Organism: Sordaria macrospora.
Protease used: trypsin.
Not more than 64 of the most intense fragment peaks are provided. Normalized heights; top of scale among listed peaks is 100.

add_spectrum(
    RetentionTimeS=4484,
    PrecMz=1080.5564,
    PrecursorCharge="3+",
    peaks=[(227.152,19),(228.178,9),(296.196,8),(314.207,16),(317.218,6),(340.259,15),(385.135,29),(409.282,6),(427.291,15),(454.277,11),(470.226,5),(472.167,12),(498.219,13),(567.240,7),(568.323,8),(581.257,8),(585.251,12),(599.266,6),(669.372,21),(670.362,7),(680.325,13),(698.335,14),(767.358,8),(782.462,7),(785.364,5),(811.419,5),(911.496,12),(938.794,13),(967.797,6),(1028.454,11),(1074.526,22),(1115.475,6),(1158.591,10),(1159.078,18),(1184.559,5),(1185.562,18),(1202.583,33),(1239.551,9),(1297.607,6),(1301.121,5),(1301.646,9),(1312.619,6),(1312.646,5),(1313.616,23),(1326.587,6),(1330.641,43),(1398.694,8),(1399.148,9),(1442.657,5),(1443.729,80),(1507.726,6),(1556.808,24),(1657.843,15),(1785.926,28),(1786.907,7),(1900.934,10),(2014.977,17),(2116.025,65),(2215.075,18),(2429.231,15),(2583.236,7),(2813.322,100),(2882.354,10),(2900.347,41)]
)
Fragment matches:
m/z 317.22: y3 +VAK
m/z 454.28: y4 +H
m/z 568.32: y5 +N
m/z 669.37: y6 +T
m/z 782.46: y7 +I
m/z 911.50: y8 +E
m/z 1074.53: y9 +M[Dioxidation]
m/z 1202.58: y10 +Q
m/z 1330.64: y11 +Q
m/z 1443.73: y12 +L
m/z 1556.81: y13 +I
m/z 1657.84: y14 +T
m/z 1785.93: y16 +GA
m/z 1900.93: y17 +D
m/z 2014.98: y18 +N
m/z 2116.03: y19 +T
m/z 2215.08: y20 +V
m/z 1158.59: y21^2 +T
m/z 2429.23: y22 +I
m/z 1301.12: y24^2 +GD
m/z 2813.32: y26 +PD
m/z 2900.35: y27 +S
m/z 340.26: b3 +ILI
m/z 427.29: b4 +S
m/z 811.42: b8
m/z 1184.56: y10-18
m/z 1185.56: y10-17
m/z 1312.62: y11-18
m/z 1313.62: y11-17
m/z 2583.24: y24-18
m/z 1398.69: y26-17^2
m/z 2882.35: y27-18
m/z 409.28: b4-18
m/z 296.20: int(LIS-18)
m/z 314.21: int(LIS)
m/z 385.14: int(PDGD)
m/z 498.22: int(PDGDI)
m/z 599.27: int(PDGDIT)
First choice: ILISPDGDITVTNDGATILQQM[Dioxidation]EITNHVAK
Est. probability: 0.90
PTMs: dioxidation on M22; Molecular formula: C138H231N37O50S; Theoretical neutral mass: 3238.6391 Da; Precursor mass error: +2.5 ppm; Intensity explained: 76%; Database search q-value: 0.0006; Source protein: T-complex protein 1 subunit epsilon (SMACR_06155, A0A8S8ZFU0); Residues: 65-94; Species: Sordaria macrospora; Neutral mass: 3238.647 Da; Order not shown by the fragments: P5-D6, G7-D8, G15-A16, V28-K30